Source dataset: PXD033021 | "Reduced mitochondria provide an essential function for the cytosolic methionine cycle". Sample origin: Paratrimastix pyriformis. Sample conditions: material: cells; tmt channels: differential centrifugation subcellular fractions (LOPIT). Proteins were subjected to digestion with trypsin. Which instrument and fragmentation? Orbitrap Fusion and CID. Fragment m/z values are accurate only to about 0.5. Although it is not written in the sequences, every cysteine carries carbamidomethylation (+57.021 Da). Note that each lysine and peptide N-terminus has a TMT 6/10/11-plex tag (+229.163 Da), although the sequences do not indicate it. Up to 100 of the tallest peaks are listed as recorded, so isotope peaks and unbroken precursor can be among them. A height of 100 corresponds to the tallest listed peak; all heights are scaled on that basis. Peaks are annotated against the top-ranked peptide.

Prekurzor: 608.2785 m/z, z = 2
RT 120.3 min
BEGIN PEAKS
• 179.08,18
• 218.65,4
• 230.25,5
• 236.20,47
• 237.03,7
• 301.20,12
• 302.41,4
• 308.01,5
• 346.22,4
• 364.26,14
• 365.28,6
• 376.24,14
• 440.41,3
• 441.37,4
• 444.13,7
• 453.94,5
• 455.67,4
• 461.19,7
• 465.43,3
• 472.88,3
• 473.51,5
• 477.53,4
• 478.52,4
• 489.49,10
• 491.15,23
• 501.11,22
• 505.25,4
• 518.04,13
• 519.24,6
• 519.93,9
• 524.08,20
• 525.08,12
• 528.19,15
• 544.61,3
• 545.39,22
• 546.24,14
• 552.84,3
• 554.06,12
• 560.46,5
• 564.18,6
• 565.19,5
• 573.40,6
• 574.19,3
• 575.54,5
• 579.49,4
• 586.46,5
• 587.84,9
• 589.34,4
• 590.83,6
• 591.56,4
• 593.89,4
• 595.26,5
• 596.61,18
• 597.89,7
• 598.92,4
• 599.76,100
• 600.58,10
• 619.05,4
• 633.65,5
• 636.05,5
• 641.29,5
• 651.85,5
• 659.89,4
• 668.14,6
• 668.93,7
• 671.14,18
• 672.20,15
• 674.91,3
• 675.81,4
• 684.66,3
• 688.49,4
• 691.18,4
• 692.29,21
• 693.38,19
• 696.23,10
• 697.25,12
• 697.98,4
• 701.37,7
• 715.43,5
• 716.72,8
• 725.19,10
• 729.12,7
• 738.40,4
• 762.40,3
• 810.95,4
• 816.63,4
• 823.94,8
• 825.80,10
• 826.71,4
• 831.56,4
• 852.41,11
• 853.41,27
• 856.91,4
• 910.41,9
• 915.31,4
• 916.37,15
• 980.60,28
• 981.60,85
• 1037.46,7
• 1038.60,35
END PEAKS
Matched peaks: y1 = 179.08, y2 = 236.20, y4 = 364.26, y5 = 524.08, y6 = 671.14, y8 = 915.31, b1 = 301.20, b3 = 545.39, b4 = 692.29, b5 = 852.41, b7 = 980.60, b8 = 1037.46, precursor-H2O++ = 599.76
Best hit: APFFCGAGC
Estimated confidence: 0.98
Modified residues: only the fixed ones
Observed mass: 1214.542 Da
Termini: one end was not made by the enzyme
Residues the ladder does not order: P2-F3, G6-A7